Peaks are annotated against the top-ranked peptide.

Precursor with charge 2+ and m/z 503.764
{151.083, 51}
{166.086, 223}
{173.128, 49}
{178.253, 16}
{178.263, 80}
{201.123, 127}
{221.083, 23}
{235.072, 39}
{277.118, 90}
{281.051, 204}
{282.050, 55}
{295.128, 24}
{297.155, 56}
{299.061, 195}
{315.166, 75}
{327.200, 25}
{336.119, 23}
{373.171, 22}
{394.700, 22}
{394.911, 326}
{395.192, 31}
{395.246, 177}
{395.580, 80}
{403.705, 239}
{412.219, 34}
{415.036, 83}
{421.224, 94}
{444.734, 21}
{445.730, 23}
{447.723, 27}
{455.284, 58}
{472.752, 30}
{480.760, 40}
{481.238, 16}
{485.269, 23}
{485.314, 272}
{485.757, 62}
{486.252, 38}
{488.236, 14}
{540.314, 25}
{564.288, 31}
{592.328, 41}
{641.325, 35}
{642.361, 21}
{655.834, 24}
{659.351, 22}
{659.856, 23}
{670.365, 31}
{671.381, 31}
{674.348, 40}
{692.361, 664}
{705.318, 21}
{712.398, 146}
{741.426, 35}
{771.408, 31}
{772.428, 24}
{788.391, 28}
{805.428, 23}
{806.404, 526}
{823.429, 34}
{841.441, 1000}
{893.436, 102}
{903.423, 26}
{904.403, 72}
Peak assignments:
mz,ion
166.086,y1+
173.128,a2+
201.123,b2+
277.118,y2-H2O+
295.128,y2+
297.155,b3-H2O+
315.166,b3+
327.200,internal PKT
394.700,y7-H2O++
395.192,b4-NH3+
403.705,y7++
412.219,b4+
421.224,b8++
540.314,b5+
674.348,y6-H2O+
692.361,y6+
712.398,b7+
788.391,y7-H2O+
806.404,y7+
823.429,b8-H2O+
841.441,b8+
893.436,y8+
Peptide call: ISNPKTAEF
Chance of being right: 0.99
Monoisotopic mass: 1005.5131 Da
Backbone bonds with an ion: 7 of 8
Protein match: Phenylalanine--tRNA ligase beta subunit (FARSB, Q9NSD9)
Position in protein: 439-447
Organism: Homo sapiens
Measured neutral mass: 1005.513 Da

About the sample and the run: The sample derives from Homo sapiens. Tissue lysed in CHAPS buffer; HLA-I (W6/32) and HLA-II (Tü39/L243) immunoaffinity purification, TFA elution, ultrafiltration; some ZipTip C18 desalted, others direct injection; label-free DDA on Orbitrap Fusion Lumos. Conditions of this sample: material: brain tumor tissue; clinical group: medulloblastoma; extract: HLA class I immunoprecipitation (W6/32). These are peptides measured without any protease digest. Peptides were fragmented with CID and the spectra were recorded on Orbitrap Fusion Lumos.